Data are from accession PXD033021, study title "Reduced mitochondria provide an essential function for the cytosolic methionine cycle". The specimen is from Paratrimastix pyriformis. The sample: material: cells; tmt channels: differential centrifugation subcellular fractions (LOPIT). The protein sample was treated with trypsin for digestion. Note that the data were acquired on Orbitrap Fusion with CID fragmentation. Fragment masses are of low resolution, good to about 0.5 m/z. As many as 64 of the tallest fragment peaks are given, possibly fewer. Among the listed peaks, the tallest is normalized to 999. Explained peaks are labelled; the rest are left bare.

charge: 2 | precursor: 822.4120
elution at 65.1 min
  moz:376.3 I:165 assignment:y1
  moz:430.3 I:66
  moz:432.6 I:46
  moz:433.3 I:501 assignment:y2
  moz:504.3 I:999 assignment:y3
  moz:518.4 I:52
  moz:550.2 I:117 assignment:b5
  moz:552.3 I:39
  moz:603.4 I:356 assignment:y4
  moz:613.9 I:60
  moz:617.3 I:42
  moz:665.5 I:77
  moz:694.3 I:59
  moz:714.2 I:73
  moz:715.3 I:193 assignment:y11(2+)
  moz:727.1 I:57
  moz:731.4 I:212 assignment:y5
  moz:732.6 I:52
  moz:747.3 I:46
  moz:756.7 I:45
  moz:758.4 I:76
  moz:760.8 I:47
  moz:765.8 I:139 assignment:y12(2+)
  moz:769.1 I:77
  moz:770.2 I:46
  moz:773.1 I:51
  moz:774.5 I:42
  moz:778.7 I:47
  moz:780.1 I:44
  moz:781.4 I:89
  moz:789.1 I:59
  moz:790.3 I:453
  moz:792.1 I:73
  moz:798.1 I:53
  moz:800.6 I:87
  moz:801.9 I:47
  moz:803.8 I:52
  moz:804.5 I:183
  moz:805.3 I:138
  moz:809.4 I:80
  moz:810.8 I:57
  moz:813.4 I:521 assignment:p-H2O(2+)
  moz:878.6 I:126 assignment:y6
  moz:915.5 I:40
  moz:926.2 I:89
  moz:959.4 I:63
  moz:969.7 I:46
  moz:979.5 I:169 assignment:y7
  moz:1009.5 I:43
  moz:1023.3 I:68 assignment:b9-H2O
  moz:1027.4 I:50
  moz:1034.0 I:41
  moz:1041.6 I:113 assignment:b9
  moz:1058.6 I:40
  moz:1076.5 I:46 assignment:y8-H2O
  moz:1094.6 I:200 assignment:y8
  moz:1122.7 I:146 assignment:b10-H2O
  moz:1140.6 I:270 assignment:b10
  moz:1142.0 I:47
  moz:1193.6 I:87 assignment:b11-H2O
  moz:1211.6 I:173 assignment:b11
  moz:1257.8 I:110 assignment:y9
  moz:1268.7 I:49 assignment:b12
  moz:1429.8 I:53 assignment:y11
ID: LTGDYDTM[Oxidation]QVAGK[TMT6plex]
Certainty: almost certain, 99%
Runners-up: none
PTMs: oxidation on M8 and a TMT 6/10/11-plex tag on K13 | Mass error: +1.2 ppm | Bond coverage: 11 of 12 | Protein match: 60S ribosomal protein L25 (PAPYR_9730, A0ABQ8UET1) | Protein positions: 114-126 | Neutral mass: 1642.809 Da | Order taken from the database: G3-D4